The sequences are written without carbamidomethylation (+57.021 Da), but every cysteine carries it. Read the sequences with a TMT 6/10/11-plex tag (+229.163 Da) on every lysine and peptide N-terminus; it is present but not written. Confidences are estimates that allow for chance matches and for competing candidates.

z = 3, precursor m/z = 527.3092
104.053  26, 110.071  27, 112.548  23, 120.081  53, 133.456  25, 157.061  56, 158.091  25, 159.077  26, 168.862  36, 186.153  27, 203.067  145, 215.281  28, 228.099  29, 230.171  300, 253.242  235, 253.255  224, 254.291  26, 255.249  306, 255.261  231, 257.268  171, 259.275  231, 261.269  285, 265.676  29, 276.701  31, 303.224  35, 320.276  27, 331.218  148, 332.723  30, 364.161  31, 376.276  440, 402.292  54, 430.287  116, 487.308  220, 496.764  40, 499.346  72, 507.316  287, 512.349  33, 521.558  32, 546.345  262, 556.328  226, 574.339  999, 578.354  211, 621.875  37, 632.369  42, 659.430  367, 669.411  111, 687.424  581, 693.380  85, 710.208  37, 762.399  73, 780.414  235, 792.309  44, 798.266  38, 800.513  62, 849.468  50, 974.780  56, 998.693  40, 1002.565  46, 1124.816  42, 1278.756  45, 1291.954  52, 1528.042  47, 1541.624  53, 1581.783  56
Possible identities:
#1 TVGSLISDAMK	secure, 99%
PTMs: only the fixed ones | Molecular formula: C63[13C]8H124N14[15N]2O21S | Precursor mass error: +0.1 ppm | Share of listed intensity explained: 62% | Cleavages seen: 10 of 10 | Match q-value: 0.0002 | Source protein: Chaperonin GroEL (MGAL_10B065034, A0A8B6GSX9) | Location: 179-189 | Protein's organism: Mytilus galloprovincialis | Neutral mass: 1578.906 Da | Stretches of unproven order: none
Identified fragments: 376.276 is y1, 507.316 is y2, 578.354 is y3, 693.380 is y4, 780.414 is y5, 331.218 is b1, 430.287 is b2, 487.308 is b3, 574.339 is b4, 687.424 is b5, 800.513 is b6, 1002.565 is b8, 762.399 is y5-H2O, 556.328 is b4-H2O, 669.411 is b5-H2O, 303.224 is a1, 402.292 is a2, 546.345 is a4, 659.430 is a5, 203.067 is int(SD), 104.053 is imm M, 230.171 is whole tag

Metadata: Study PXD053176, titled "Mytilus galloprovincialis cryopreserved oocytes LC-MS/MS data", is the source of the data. The sample material stems from Mytilus galloprovincialis. Recorded for this sample: material: oocytes; multiplexed conditions: seawater control, DMSO 1.5 M, ethylene glycol 1.5 M, each cryoprotectant with flash freezing or monitored slow freezing; fraction: 6. Protein digestion was performed with trypsin. Source instrument: LTQ Orbitrap Elite.